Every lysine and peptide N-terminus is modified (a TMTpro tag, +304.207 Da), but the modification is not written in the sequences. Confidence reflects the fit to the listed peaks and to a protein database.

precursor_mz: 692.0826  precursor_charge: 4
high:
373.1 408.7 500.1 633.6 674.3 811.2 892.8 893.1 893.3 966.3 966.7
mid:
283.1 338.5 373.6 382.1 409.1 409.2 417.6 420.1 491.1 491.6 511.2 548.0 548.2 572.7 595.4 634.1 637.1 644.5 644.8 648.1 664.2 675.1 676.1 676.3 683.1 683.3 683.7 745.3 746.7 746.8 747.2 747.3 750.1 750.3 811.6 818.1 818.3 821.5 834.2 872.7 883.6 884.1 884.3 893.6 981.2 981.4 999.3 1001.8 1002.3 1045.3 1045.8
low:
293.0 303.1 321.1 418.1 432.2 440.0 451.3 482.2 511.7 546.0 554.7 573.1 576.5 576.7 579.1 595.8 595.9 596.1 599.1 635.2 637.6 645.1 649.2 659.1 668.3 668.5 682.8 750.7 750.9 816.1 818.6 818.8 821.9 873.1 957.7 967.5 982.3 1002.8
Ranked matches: no peptide assigned
Neutral mass: 2764.301 Da

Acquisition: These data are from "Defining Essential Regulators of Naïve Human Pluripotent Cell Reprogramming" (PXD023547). Species sampled: Homo sapiens. Recorded for this sample: material: pluripotent stem cell chromatin; extract: anti-PCGF3+5 chromatin immunoprecipitation (RIME). Protease: trypsin. How were the spectra acquired? On Orbitrap Fusion Lumos, using CID. Low-resolution MS/MS; allow 0.5 m/z on fragment masses.